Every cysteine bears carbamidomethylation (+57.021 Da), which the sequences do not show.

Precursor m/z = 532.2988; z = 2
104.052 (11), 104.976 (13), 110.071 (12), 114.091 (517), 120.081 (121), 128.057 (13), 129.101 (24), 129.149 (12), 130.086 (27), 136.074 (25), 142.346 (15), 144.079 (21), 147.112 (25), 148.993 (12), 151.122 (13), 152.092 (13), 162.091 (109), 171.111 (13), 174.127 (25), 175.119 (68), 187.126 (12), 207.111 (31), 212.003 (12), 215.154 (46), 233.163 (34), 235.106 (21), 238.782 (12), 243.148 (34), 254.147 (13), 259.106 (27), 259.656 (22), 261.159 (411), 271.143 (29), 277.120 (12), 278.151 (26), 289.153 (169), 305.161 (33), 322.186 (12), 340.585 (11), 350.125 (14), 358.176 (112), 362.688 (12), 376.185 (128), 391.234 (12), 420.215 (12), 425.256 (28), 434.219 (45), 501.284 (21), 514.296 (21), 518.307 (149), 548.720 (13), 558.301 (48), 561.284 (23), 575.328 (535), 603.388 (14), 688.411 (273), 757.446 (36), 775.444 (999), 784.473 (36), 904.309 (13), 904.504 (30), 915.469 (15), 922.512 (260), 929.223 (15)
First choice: (+42.01)-VFSIGPVFR (99%)
Chemical formula: C52H78N12O12
Calculated monoisotopic mass: 1062.5862 Da
Precursor error: -3.0 ppm
Bond coverage: 7 of 8
Protein: Aspartate--tRNA ligase, cytoplasmic (DARS1, P14868)
Organism: Homo sapiens
Precursor neutral mass: 1062.583 Da
Order not fixed by the main ion series: P6-V7
Annotation: a1 (114.091) | imm. F (120.081) | IG internal (171.111) | y1 (175.119) | FS-CO internal (207.111) | FS internal (235.106) | GPV internal (254.147) | y4 2+ (259.656) | a2 (261.159) | b2-H2O (271.143) | b2 (289.153) | y2-NH3 (305.161) | y2 (322.186) | b3-H2O (358.176) | b3 (376.185) | y4-NH3 (501.284) | y4 (518.307) | y5-NH3 (558.301) | y5 (575.328) | y6 (688.411) | y7 (775.444) | y8-H2O (904.504) | y8 (922.512)

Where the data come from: The sample comes from Homo sapiens. Peptides were produced with trypsin as the protease. Precursor fragmentation: HCD.